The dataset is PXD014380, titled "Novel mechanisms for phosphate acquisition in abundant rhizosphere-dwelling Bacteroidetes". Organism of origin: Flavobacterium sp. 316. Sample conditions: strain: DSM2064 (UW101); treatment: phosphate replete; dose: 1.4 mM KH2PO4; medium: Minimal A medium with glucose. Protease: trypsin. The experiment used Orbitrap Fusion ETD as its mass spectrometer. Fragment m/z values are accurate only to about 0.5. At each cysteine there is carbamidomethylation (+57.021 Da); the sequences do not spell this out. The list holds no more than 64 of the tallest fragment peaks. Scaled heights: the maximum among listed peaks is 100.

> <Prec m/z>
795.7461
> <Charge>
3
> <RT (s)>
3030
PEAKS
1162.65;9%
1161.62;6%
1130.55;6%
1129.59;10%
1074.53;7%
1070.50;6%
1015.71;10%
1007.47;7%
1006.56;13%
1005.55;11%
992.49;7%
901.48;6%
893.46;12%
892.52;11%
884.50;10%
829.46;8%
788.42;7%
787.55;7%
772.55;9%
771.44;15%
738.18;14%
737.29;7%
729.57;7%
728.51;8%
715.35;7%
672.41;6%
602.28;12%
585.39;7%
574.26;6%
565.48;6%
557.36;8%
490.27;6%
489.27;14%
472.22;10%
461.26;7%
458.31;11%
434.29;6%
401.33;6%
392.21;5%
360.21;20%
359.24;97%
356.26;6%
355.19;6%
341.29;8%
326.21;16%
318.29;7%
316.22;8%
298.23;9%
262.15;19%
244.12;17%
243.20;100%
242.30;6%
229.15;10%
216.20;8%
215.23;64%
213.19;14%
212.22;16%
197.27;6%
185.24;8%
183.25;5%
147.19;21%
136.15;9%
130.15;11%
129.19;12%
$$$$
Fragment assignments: 129.19 [y1-H2O] | 136.15 [Y immonium] | 147.19 [y1] | 215.23 [a2] | 243.20 [b2] | 262.15 [y2] | 341.29 [y3-H2O or b6++] | 356.26 [b3] | 359.24 [y3] | 360.21 [y3 isotope] | 458.31 [y4] | 557.36 [y5] | 565.48 [y10++] | 728.51 [y7] | 771.44 [y13++] | 829.46 [y8] | 992.49 [y9] | 1006.56 [y17-H2O++] | 1015.71 [y17++] | 1129.59 [y10] | 1130.55 [y10 isotope]
Putative peptide: LELPNNYIWLHYTGNVVPDK
Certainty: 99%
Formula: C112H165N27O31 | Intensity explained: 55% | Stretches of unproven order: L1-E2, P4-Y7, I8-L10, G14-N15